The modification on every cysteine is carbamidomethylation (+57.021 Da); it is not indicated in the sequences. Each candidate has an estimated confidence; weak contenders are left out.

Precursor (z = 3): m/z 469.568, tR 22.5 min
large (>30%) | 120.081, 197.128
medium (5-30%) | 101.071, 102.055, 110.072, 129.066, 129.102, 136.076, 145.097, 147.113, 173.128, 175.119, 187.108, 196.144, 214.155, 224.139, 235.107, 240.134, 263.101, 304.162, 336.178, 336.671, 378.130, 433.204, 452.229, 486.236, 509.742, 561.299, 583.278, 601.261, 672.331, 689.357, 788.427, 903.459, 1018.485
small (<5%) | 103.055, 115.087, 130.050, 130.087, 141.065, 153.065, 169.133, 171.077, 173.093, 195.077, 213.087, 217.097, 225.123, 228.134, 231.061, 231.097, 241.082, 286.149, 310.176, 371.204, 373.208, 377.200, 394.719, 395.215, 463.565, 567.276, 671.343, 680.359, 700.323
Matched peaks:
y1 +R	175.119
y2 +E	304.162
y3 +E	433.204
y4 +K	561.299
y5 +Q	689.357
y6 +V	788.427
y6²⁺	394.719
y7 +D	903.459
y7²⁺	452.229
y8 +D	1018.485
y8²⁺	509.742
y9²⁺ +F	583.278
y2-H2O	286.149
y5-H2O	671.343
y5-NH3	672.331
y5-H2O²⁺	336.178
y5-NH3²⁺	336.671
b2-H2O	224.139
b2-NH3	225.123
b3-H2O	371.204
b4-H2O	486.236
b5-H2O	601.261
b6-H2O	700.323
a1	101.071
a2	214.155
precursor-H2O³⁺	463.565
internal-VQ	228.134
internal-DD	231.061
internal-FD-CO	235.107
internal-FD	263.101
internal-FDD	378.130
imm E	102.055
imm F	120.081
Interpretation: QLFDDVQKEER
Probability: 0.99
Modifications: none; Chemical formula: C60H95N17O22; Theoretical neutral mass: 1405.6838 Da; Bonds covered: 9 of 10; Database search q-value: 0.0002; Protein's organism: Homo sapiens; Order not shown by the fragments: Q1-L2

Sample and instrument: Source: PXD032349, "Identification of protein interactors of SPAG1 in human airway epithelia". Species: Homo sapiens. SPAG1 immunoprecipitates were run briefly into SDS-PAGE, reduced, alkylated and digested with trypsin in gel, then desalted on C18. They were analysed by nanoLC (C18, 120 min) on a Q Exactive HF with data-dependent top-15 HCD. Proteins were subjected to digestion with trypsin. The measurements used Q Exactive HF as the mass spectrometer and HCD for fragmentation.